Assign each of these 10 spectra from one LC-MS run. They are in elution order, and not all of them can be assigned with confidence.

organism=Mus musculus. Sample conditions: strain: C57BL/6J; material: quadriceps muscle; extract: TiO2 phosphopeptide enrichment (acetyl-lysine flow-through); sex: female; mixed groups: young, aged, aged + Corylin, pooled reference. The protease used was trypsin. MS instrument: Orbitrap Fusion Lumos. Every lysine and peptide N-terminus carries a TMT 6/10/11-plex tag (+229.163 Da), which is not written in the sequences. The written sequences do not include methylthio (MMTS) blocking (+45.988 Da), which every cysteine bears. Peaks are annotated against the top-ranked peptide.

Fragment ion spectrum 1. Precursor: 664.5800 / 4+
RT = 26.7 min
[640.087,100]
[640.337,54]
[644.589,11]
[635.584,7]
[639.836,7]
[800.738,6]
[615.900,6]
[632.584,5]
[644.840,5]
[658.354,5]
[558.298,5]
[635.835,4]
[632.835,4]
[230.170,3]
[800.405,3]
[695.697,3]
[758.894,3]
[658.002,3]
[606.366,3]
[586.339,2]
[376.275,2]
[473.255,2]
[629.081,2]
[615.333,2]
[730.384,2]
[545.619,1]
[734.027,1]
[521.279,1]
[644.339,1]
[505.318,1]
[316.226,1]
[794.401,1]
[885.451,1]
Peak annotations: cleaved tag 230.170, y(1) 376.275, b(3)-H3PO4 473.255, y(2) 505.318, b(8)-H3PO4^2+ 521.279, y(13)^3+ 558.298, b(4)-H3PO4 586.339, y(3) 606.366, p-H3PO4^4+ 640.087, p-H3PO4^4+ isotope 640.337, y(16)^3+ 658.002, y(17)^3+ 695.697, y(11)^2+ 730.384, y(12)^2+ 758.894, b(7)-H3PO4 885.451
Assignment: SSS(+79.97)LPSDRGPPARDSTETEK
Match probability: 0.30
Alternatives: SS(+79.97)SLPSDRGPPARDSTETEK (prob. 0.25); S(+79.97)SSLPSDRGPPARDSTETEK (prob. 0.20); SSSLPS(+79.97)DRGPPARDSTETEK (prob. 0.15)
Source protein: DENN domain-containing protein 4C (Dennd4c, A6H8H2) | Taxon: Mus musculus

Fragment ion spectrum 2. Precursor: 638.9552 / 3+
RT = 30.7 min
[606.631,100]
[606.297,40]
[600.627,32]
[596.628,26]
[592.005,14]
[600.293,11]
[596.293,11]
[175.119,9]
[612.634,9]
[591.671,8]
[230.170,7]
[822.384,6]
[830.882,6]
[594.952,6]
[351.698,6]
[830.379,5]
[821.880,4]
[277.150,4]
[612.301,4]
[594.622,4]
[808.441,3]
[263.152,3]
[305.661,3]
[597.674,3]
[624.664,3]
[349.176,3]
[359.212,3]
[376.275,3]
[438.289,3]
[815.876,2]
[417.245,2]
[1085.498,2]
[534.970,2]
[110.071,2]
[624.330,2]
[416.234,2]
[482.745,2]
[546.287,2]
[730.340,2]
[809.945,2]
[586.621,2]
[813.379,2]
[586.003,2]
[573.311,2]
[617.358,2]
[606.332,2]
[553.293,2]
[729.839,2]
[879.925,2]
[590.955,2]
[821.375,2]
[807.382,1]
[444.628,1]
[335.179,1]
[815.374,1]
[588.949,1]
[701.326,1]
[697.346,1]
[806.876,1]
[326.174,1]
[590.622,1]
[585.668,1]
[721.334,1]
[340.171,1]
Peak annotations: Imm-H 110.071, y(1) 175.119, cleaved tag 230.170, b(3)^2+ 277.150, b(4)^2+ 305.661, b(5)-H2O^2+ 340.171, b(5)^2+ 349.176, y(5)^2+ 351.698, b(1) 359.212, b(2) 416.234, y(3) 417.245, y(7)^2+ 482.745, y(4) 546.287, b(3) 553.293, p-H3PO4^3+ 606.297, b(5) 697.346, y(12)-H3PO4^2+ 701.326, y(13)-H3PO4^2+ 729.839, y(13)-H3PO4^2+ isotope 730.340, b(13)-H3PO4^2+ 821.880, b(13)-H3PO4^2+ isotope 822.384
Assignment: EGHGSS(+79.97)SFDRELER
Match probability: 0.50
Alternatives: EGHGSSS(+79.97)FDRELER (prob. 0.45)
Source protein: Pre-mRNA-splicing factor 38B (Prpf38b, Q80SY5) | Taxon: Mus musculus

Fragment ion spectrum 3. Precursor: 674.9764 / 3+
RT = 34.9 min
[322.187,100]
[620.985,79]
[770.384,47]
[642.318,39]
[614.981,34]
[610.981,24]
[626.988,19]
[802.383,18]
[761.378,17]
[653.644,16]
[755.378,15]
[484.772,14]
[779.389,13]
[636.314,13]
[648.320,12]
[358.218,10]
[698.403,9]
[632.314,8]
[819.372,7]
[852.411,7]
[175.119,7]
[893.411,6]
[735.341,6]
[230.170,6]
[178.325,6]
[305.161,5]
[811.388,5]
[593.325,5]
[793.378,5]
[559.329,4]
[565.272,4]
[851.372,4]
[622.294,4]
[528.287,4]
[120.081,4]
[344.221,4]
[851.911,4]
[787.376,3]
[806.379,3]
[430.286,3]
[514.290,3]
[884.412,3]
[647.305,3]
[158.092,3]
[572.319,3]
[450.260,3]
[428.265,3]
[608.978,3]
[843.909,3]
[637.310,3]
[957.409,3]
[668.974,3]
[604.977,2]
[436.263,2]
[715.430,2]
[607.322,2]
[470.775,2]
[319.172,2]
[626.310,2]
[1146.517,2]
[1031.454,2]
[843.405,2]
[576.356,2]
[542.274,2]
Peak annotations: Imm-F 120.081, y(1)-NH3 158.092, y(1) 175.119, cleaved tag 230.170, y(2)-NH3 305.161, y(2) 322.187, b(4)^2+ 358.218, b(2) 430.286, b(6)^2+ 450.260, b(7)-H3PO4^2+ 484.772, b(8)-H3PO4^2+ 528.287, b(3) 559.329, y(5) 565.272, b(10)-H3PO4^2+ 607.322, p-H3PO4^3+ 642.318, b(10)-H2O^2+ 647.305, p-CH4SO^3+ 653.644, p-H2O^3+ 668.974, b(4)-NH3 698.403, b(4) 715.430, y(7)-CH4SO 735.341, b(14)-H3PO4^2+ 802.383, y(8)-CH4SO 806.379, b(14)^2+ 851.372, y(9)-CH4SO 893.411, y(9) 957.409
Assignment: SLERPSS(+79.97)SASM(+15.99)AGDFR
Match probability: 0.90
Alternatives: SLERPS(+79.97)SSASM(+15.99)AGDFR (prob. 0.05)
Matched intensity: 43% | Backbone bonds with an ion: 8 of 15 | Source protein: Sorbin and SH3 domain-containing protein 2 (Sorbs2, Q3UTJ2) | Taxon: Mus musculus | Order not shown by the fragments: S1-L2, P5-S6, S8-M11, A12-D14

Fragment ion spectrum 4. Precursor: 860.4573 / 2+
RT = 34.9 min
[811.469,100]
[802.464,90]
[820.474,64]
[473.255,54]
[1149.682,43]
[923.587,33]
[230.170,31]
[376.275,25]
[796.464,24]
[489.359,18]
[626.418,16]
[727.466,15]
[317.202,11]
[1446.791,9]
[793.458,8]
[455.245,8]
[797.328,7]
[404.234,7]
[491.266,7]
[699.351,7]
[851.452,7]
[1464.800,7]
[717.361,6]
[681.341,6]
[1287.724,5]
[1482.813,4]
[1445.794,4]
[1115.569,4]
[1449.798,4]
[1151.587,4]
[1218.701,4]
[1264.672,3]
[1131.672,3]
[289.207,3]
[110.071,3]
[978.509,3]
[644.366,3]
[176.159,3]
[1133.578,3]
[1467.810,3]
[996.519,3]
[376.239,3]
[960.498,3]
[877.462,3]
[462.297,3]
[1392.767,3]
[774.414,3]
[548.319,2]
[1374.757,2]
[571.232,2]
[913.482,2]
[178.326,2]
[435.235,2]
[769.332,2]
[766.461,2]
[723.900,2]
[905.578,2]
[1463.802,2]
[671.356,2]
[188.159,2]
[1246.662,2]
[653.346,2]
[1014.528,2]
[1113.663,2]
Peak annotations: Imm-H 110.071, cleaved tag 230.170, a(1) 289.207, b(1) 317.202, a(2) 376.239, y(1) 376.275, b(2) 404.234, int PVTH 435.235, y(6)^2+ 462.297, b(3)-H3PO4 473.255, y(2) 489.359, int PVTHL 548.319, b(3) 571.232, y(3) 626.418, b(5)-H3PO4 699.351, y(4) 727.466, a(5) 769.332, b(5) 797.328, p-H3PO4^2+ 811.469, p-H2O^2+ 851.452, y(6)-H2O 905.578, y(6) 923.587, b(8)-H3PO4 996.519, y(8)-H2O 1131.672, b(9)-H3PO4 1133.578, y(8) 1149.682, y(9)-H3PO4 1218.701, b(10)-H3PO4 1246.662
Assignment: SSS(+79.97)PEPVTHLK
Match probability: 0.99
Alternatives: none
Matched intensity: 58% | Backbone bonds with an ion: 8 of 10 | Source protein: Rho GTPase-activating protein 1 (Arhgap1, Q5FWK3) | Taxon: Mus musculus | Order not shown by the fragments: P4-E5, P6-V7

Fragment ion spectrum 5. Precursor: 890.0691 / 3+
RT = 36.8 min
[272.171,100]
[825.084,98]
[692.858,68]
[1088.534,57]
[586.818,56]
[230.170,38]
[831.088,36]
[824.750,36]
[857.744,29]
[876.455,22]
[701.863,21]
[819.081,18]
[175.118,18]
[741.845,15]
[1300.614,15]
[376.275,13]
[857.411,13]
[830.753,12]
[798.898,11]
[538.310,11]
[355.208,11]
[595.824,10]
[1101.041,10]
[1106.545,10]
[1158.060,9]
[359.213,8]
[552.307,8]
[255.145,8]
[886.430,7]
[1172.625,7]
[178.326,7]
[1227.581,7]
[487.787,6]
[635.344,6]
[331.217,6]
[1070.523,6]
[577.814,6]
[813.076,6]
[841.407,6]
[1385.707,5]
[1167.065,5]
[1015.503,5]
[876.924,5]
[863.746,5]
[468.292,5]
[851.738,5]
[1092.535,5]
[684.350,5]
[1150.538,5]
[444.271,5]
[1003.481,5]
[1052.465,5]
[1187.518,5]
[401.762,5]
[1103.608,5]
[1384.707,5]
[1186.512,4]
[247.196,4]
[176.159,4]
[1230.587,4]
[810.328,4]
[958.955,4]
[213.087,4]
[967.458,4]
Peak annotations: y(1) 175.118, int PD 213.087, cleaved tag 230.170, y(2)-NH3 255.145, y(2) 272.171, a(1) 331.217, y(3)-H3PO4 355.208, b(1) 359.213, b(4)^2+ 444.271, y(4)-H3PO4 468.292, b(5)^2+ 487.787, b(6)^2+ 552.307, b(7)-H3PO4^2+ 586.818, b(8)-H3PO4^2+ 635.344, b(9)-H3PO4^2+ 692.858, b(9)^2+ 741.845, b(11)-H3PO4^2+ 798.898, p-H3PO4^3+ 857.411, p-H3PO4^3+ isotope 857.744, y(8)-H3PO4 876.455, b(14)-H3PO4^2+ 967.458, y(10)-H3PO4 1088.534, b(6) 1103.608, b(7)-H3PO4 1172.625, y(10) 1186.512, y(10) isotope 1187.518, y(12)-H3PO4 1300.614, b(9)-H3PO4 1384.707, b(9)-H3PO4 isotope 1385.707
Assignment: ENKGSES(+79.97)PDPDSSYALT(+79.97)PR
Match probability: 0.98
Alternatives: none
Matched intensity: 57% | Backbone bonds with an ion: 7 of 18 | Order not shown by the fragments: N2-G4, S7-D9, P10-T17

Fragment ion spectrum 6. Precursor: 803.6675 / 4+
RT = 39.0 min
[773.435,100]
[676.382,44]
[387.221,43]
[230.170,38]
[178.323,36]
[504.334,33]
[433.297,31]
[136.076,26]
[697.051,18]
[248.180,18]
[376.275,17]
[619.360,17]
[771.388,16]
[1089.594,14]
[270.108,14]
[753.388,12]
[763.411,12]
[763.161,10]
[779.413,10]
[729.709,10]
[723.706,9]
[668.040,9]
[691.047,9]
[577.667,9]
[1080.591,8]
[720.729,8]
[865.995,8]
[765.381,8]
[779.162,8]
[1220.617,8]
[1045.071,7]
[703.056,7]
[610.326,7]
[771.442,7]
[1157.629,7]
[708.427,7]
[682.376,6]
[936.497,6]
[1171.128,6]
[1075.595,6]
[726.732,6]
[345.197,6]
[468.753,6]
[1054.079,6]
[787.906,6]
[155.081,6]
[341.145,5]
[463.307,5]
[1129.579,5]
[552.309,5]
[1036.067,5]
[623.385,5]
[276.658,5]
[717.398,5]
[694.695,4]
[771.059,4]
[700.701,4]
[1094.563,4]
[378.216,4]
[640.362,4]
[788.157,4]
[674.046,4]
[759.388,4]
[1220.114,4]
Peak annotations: Imm-Y 136.076, int PG 155.081, cleaved tag 230.170, int PGD 270.108, int PGDA 341.145, b(1) 345.197, y(1) 376.275, y(6)-H2O^2+ 378.216, y(6)^2+ 387.221, y(2) 433.297, y(7)^2+ 468.753, y(3) 504.334, b(10)^3+ 610.326, y(4) 619.360, y(5) 676.382, b(7)-H3PO4^2+ 708.427, b(15)^3+ 759.388, y(6) 773.435, b(10)-H3PO4^2+ 865.995, y(7) 936.497, b(14)-H3PO4^2+ 1054.079, b(15)-H3PO4^2+ 1089.594, y(9) 1094.563, b(15)-H2O^2+ 1129.579, b(16)-H3PO4^2+ 1171.128, b(16)^2+ 1220.114, b(16)^2+ isotope 1220.617
Assignment: DEGKKTS(+79.97)LSDSTTSAYPGDAGK
Match probability: 0.65
Alternatives: DEGKKT(+79.97)SLSDSTTSAYPGDAGK (prob. 0.25); DEGKKTSLS(+79.97)DSTTSAYPGDAGK (prob. 0.05)
Source protein: Rab3 GTPase-activating protein catalytic subunit (Rab3gap1, Q80UJ7) | Taxon: Mus musculus

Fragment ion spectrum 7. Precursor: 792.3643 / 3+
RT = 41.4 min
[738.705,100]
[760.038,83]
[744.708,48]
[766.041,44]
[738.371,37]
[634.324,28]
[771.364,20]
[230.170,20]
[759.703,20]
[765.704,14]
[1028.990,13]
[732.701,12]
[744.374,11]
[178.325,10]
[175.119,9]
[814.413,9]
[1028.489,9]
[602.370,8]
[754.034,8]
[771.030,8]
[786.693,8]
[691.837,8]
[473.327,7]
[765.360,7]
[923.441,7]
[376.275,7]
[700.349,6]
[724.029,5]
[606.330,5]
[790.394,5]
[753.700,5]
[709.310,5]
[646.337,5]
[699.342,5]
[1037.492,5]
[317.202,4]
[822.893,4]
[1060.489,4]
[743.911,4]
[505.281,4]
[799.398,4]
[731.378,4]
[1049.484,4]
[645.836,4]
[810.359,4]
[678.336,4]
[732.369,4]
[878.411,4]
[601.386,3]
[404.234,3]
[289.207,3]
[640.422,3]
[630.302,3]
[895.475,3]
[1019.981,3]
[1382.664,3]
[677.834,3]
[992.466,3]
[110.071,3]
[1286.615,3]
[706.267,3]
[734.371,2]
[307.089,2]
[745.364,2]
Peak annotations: y(1) 175.119, cleaved tag 230.170, a(1) 289.207, y(2)-NH3 307.089, b(1) 317.202, b(2) 404.234, b(3) 505.281, a(4) 606.330, b(4) 634.324, b(11)-H3PO4^2+ 677.834, b(11)-H3PO4^2+ isotope 678.336, y(13)-H3PO4^2+ 700.349, y(6) 709.310, b(5) 731.378, b(12)-H3PO4^2+ 734.371, p-H3PO4^3+ 759.703, p-CH4SO^3+ 771.030, p-CH4SO^3+ isotope 771.364, p-NH3^3+ 786.693, y(7) 810.359, b(6)-CH4SO 814.413, b(6) 878.411, y(8) 923.441, y(9)-H3PO4 992.466, y(10)-H3PO4 1049.484
Assignment: SSTEPM(+15.99)PPRGS(+79.97)LTGVQTCR
Match probability: 0.99
Alternatives: none
Matched intensity: 27% | Backbone bonds with an ion: 10 of 18 | Source protein: Endosialin (Cd248, Q91V98) | Taxon: Mus musculus | Order not shown by the fragments: P7-S11, G14-C18

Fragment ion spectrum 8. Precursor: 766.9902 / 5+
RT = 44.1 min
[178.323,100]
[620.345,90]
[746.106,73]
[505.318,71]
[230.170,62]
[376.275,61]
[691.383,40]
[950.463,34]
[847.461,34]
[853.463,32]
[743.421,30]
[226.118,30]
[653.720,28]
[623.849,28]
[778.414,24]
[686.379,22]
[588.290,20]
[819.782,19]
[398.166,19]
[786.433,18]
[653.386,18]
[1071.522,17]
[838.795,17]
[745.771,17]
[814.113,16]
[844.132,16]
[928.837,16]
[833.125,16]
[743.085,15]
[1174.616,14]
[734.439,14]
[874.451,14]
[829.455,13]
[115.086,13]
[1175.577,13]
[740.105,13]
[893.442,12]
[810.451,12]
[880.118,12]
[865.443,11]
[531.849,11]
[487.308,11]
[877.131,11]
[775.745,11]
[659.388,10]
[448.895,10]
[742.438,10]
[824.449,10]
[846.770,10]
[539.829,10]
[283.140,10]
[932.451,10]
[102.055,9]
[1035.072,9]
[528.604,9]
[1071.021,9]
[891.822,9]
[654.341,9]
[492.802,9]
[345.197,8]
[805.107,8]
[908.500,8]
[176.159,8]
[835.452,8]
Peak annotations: Imm-E 102.055, cleaved tag 230.170, int PQG 283.140, b(1) 345.197, y(1) 376.275, int PQGD 398.166, b(7)^3+ 448.895, y(2)-H2O 487.308, b(5)-H3PO4^2+ 492.802, y(2) 505.318, y(9)^2+ 588.290, y(3) 620.345, b(7)-H3PO4^2+ 623.849, y(4) 691.383, b(15)^3+ 775.745, y(5) 778.414, int PKPGDE 853.463, y(6) 893.442, y(7)-H2O 932.451, y(7) 950.463, y(9) 1175.577
Assignment: DGRKS(+79.97)FDLGSPKPGDETTPQGDSADEK
Match probability: 0.85
Alternatives: none
Matched intensity: 43% | Backbone bonds with an ion: 11 of 26 | Source protein: Kalirin (Kalrn, A2CG49) | Taxon: Mus musculus | Order not shown by the fragments: G2-D7, L8-D15, E16-T18, P19-Q20

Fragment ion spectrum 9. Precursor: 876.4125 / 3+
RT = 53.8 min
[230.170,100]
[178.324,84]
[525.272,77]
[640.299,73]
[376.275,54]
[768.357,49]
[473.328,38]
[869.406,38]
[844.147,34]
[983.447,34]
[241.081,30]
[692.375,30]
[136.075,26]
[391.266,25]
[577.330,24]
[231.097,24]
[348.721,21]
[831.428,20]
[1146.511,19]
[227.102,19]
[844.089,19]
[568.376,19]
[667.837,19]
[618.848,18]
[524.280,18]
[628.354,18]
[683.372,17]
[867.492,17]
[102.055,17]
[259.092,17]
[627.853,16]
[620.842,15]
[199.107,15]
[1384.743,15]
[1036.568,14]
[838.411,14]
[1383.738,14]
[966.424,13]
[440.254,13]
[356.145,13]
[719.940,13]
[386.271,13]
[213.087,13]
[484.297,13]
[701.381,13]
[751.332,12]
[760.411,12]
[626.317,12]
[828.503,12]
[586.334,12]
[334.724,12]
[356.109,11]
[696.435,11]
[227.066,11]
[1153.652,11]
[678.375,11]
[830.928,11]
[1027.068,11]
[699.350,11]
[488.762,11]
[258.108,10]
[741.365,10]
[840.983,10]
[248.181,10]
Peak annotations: Imm-E 102.055, Imm-Y 136.075, int ET-H2O 213.087, cleaved tag 230.170, int ET 231.097, int AGE 258.108, b(4)-H3PO4^2+ 348.721, y(1) 376.275, b(1) 386.271, b(7)-H3PO4^2+ 484.297, b(6)-H2O^2+ 488.762, b(7)-H2O^2+ 524.280, y(2) 525.272, b(3)-H3PO4 568.376, b(9)-H3PO4^2+ 577.330, b(9)^2+ 626.317, b(10)-H3PO4^2+ 627.853, b(10)-H3PO4^2+ isotope 628.354, y(3) 640.299, b(10)-H2O^2+ 667.837, b(11)-H3PO4^2+ 692.375, b(4)-H3PO4 696.435, b(11)^2+ 741.365, y(4)-NH3 751.332, y(4) 768.357, b(13)-H3PO4^2+ 830.928, b(13)-H3PO4^2+ isotope 831.428, y(5) 869.406, y(6)-NH3 966.424, y(6) 983.447, y(7) 1146.511, b(9)-H3PO4 1153.652, b(11)-H3PO4 1383.738, b(11)-H3PO4 isotope 1384.743
Assignment: RLS(+79.97)QISAGETEYNTQDCK
Match probability: 0.85
Alternatives: RLSQIS(+79.97)AGETEYNTQDCK (prob. 0.10)
Matched intensity: 61% | Backbone bonds with an ion: 9 of 17 | Source protein: Neurobeachin like 1 (Nbeal1, E9PYP2) | Taxon: Mus musculus | Order not shown by the fragments: L2-E9, T10-E11

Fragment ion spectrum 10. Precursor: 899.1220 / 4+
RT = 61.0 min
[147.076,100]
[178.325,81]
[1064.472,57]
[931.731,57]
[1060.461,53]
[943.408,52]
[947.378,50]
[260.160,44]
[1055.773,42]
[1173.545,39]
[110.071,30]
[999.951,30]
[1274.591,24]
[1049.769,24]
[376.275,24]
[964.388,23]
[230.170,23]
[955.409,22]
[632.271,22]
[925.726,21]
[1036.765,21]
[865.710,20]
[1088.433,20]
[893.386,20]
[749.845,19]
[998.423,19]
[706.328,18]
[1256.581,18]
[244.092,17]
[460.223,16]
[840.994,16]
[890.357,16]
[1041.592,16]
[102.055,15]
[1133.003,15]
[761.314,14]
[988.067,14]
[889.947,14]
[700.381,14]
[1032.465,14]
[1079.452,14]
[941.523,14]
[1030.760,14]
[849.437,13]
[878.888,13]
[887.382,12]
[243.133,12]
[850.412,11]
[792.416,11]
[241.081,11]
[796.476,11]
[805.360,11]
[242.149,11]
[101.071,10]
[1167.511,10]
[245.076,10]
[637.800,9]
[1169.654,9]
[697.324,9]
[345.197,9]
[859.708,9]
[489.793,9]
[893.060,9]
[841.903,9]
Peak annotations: Imm-Q 101.071, Imm-E 102.055, Imm-H 110.071, y(1) 147.076, cleaved tag 230.170, y(2)-H2O 242.149, y(2)-NH3 243.133, int QD 244.092, int DE 245.076, y(2) 260.160, b(1) 345.197, b(2) 460.223, b(4) 632.271, b(11)-H2O^2+ 697.324, b(11)^2+ 706.328, b(12)^2+ 749.845, b(5) 761.314, b(13)-H2O^2+ 805.360, b(14)^2+ 878.888, b(6) 890.357, b(15)^2+ 943.408, b(7) 947.378, b(23)^3+ 964.388, b(24)^3+ 988.067, b(16)^2+ 999.951, a(8) 1032.465, b(8) 1060.461, b(17)^2+ 1064.472, b(27)^3+ 1088.433, b(18)^2+ 1133.003, b(19)-H3PO4^2+ 1167.511, b(9) 1173.545, b(10)-H2O 1256.581, b(10) 1274.591
Assignment: DDGDEEGLLTHSEEELEHS(+79.97)QDTDAEDGALQ
Match probability: 0.65
Alternatives: DDGDEEGLLTHSEEELEHSQDT(+79.97)DAEDGALQ (prob. 0.30)
Source protein: RNA-binding protein Raly (Raly, Q64012) | Taxon: Mus musculus